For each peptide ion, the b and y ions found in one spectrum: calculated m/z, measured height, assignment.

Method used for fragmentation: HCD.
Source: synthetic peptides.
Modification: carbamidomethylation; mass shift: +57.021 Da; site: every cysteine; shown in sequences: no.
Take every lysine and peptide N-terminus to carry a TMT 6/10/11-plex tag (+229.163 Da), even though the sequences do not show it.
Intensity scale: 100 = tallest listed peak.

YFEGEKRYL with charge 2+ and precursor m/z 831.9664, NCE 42
393.234 <100> "b1"
451.266 <21> "y3"
497.798 <10> "y6^2"
540.302 <31> "b2"
669.345 <37> "b3"
684.887 <9> "b7^2"
726.366 <22> "b4"
808.524 <51> "y4"
855.409 <30> "b5"
994.588 <44> "y6"
1123.631 <10> "y7"
1212.667 <11> "b6"
1270.699 <21> "y8"

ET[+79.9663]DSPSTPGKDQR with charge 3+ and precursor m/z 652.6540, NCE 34
175.119 <14> "y1"
303.178 <100> "y2"
359.213 <8> "b1"
465.272 <11> "y6^2"
515.796 <4> "y7^2"
540.227 <6> "b2"
607.838 <17> "y9^2"
651.354 <50> "y10^2"
655.254 <17> "b3"
708.868 <20> "y11^2"
742.286 <6> "b4"
827.392 <42> "b11^2"
891.422 <3> "b12^2"
929.537 <3> "y6"

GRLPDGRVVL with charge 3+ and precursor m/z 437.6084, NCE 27
132.102 <19> "y1"
222.150 <23> "b2^2"
231.170 <5> "y2"
278.692 <9> "b3^2"
378.224 <20> "y7^2"
384.732 <100> "b5^2"
413.243 <3> "b6^2"
434.766 <4> "y8^2"
491.293 <3> "b7^2"
540.827 <2> "b8^2"
543.361 <53> "y5"
590.362 <2> "b9^2"
658.388 <9> "y6"
755.441 <16> "y7"
868.525 <3> "y8"

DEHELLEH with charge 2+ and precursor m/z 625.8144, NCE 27
156.077 <100> "y1"
285.119 <35> "y2"
345.197 <4> "b1"
370.674 <9> "b4^2"
398.203 <17> "y3"
427.216 <27> "b5^2"
474.240 <4> "b2"
483.758 <21> "b6^2"
511.287 <9> "y4"
548.280 <56> "b7^2"
611.299 <7> "b3"
640.330 <3> "y5"
740.341 <15> "b4"
853.425 <22> "b5"
906.432 <2> "y7"
966.509 <37> "b6"
1095.552 <74> "b7"

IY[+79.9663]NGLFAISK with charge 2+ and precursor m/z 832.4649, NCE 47
343.254 <100> "b1"
376.276 <55> "y1"
463.308 <83> "y2"
576.392 <28> "y3"
586.284 <24> "b2"
647.429 <26> "y4"
700.327 <39> "b3"
757.348 <51> "b4"
794.497 <14> "y5"
870.432 <31> "b5"
907.581 <4> "y6"
964.603 <4> "y7"
1017.501 <21> "b6"
1078.646 <2> "y8"
1088.538 <9> "b7"

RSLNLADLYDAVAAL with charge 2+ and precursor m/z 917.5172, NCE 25
132.102 <1> "y1"
203.139 <3> "y2"
274.176 <3> "y3"
373.245 <1> "y4"
444.282 <1> "y5"
500.293 <11> "b7^2"
556.835 <2> "b8^2"
638.367 <5> "b9^2"
695.880 <48> "b10^2"
731.399 <51> "b11^2"
780.933 <78> "b12^2"
813.514 <1> "b5"
816.451 <100> "b13^2"
835.456 <2> "y8"
851.970 <72> "b14^2"
884.552 <2> "b6"
999.578 <9> "b7"
1112.662 <2> "b8"
1275.726 <2> "b9"
1390.753 <3> "b10"
1461.790 <3> "b11"
1560.858 <2> "b12"

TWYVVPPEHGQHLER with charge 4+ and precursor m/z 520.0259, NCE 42
175.119 <25> "y1"
277.656 <3> "y4^2"
304.162 <8> "y2"
331.218 <33> "b1"
368.184 <2> "y9^3"
370.196 <3> "y6^2"
400.535 <4> "y10^3"
417.246 <10> "y3"
438.725 <52> "y7^2"
503.247 <7> "y8^2"
517.297 <62> "b2"
551.773 <44> "y9^2"
554.305 <15> "y4"
600.299 <44> "y10^2"
680.361 <100> "b3"
682.363 <13> "y5"
739.385 <41> "y6"
779.429 <38> "b4"
876.443 <18> "y7"
1005.486 <8> "y8"
1102.539 <16> "y9"

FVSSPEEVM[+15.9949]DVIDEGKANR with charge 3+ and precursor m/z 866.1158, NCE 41
175.119 <35> "y1"
289.162 <5> "y2"
360.199 <12> "y3"
377.239 <90> "b1"
387.743 <27> "y5^2"
452.264 <63> "y6^2"
476.307 <56> "b2"
509.778 <5> "y7^2"
563.339 <54> "b3"
566.320 <7> "y8^2"
615.854 <39> "y9^2"
650.371 <100> "b4"
673.367 <4> "y10^2"
717.457 <5> "y4"
747.424 <11> "b5"
774.478 <19> "y5"
876.466 <42> "b6"
903.521 <40> "y6"
1005.509 <44> "b7"
1018.548 <18> "y7"
1104.578 <10> "b8"
1131.632 <12> "y8"
1230.700 <12> "y9"
1345.727 <7> "y10"

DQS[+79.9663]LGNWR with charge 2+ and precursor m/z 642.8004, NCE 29
175.119 <54> "y1"
345.197 <82> "b1"
361.198 <40> "y2"
473.256 <23> "b2"
475.241 <14> "y3"
532.263 <39> "y4"
640.254 <6> "b3"
645.347 <100> "y5"
924.403 <18> "b6"
940.404 <7> "y7"
1110.482 <7> "b7"

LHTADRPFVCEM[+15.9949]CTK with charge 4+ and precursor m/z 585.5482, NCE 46
240.660 <13> "b2^2"
291.184 <7> "b3^2"
326.703 <2> "b4^2"
340.864 <2> "b7^3"
343.254 <52> "b1"
376.276 <100> "y1"
384.216 <8> "b5^2"
389.887 <4> "b8^3"
422.910 <3> "b9^3"
462.267 <16> "b6^2"
477.323 <68> "y2"
480.313 <25> "b2"
510.793 <4> "b7^2"
581.361 <4> "b3"
584.327 <39> "b8^2"
633.861 <18> "b9^2"
637.354 <38> "y3"
652.398 <4> "b4"
713.877 <11> "b10^2"
767.425 <22> "b5"
778.398 <7> "b11^2"

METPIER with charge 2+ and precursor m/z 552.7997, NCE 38
175.119 <100> "y1"
304.162 <4> "y2"
361.211 <15> "b1"
490.253 <33> "b2"
514.298 <15> "y4"
591.301 <70> "b3"
615.346 <26> "y5"
744.389 <11> "y6"
801.438 <26> "b5"
930.480 <22> "b6"

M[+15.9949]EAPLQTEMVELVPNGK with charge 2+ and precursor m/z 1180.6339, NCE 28
376.276 <4> "y1"
377.206 <4> "b1"
433.297 <5> "y2"
506.248 <7> "b2"
577.285 <21> "b3"
644.393 <100> "y4"
743.461 <13> "y5"
787.422 <4> "b5"
856.545 <8> "y6"
915.481 <6> "b6"
985.588 <8> "y7"
1016.528 <4> "b7"
1084.656 <4> "y8"
1145.571 <4> "b8"
1215.697 <3> "y9"
1276.611 <4> "b9"
1344.740 <3> "y10"
1375.680 <6> "b10"
1445.787 <4> "y11"
1504.723 <4> "b11"
1617.807 <5> "b12"
1716.875 <17> "b13"
1783.983 <6> "y14"
1855.020 <2> "y15"

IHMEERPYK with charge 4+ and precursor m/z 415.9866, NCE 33
240.660 <36> "b2^2"
306.180 <3> "b3^2"
318.700 <7> "y3^2"
342.518 <5> "b6^3"
343.254 <73> "b1"
370.702 <6> "b4^2"
376.276 <31> "y1"
394.544 <3> "y7^3"
396.750 <12> "y4^2"
429.224 <1> "b8^3"
435.223 <12> "b5^2"
440.231 <12> "y8^3"
461.271 <43> "y5^2"
480.313 <61> "b2"
513.274 <3> "b6^2"
525.793 <100> "y6^2"
539.339 <7> "y2"
591.313 <97> "y7^2"
611.354 <1> "b3"
636.392 <19> "y3"
659.842 <4> "y8^2"

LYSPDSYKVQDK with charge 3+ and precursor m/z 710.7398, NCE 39
343.254 <85> "b1"
376.276 <100> "y1"
491.303 <19> "y2"
506.318 <41> "b2"
538.347 <10> "y5^2"
593.350 <37> "b3"
619.361 <28> "y3"
619.879 <5> "y6^2"
663.395 <49> "y7^2"
690.402 <2> "b4"
706.895 <17> "b8^2"
718.430 <27> "y4"
720.909 <3> "y8^2"
756.429 <5> "b9^2"
769.435 <24> "y9^2"
805.429 <30> "b5"
812.951 <15> "y10^2"
820.458 <8> "b10^2"
877.972 <15> "b11^2"
892.461 <4> "b6"
894.483 <14> "y11^2"
1055.525 <4> "b7"
1075.688 <3> "y5"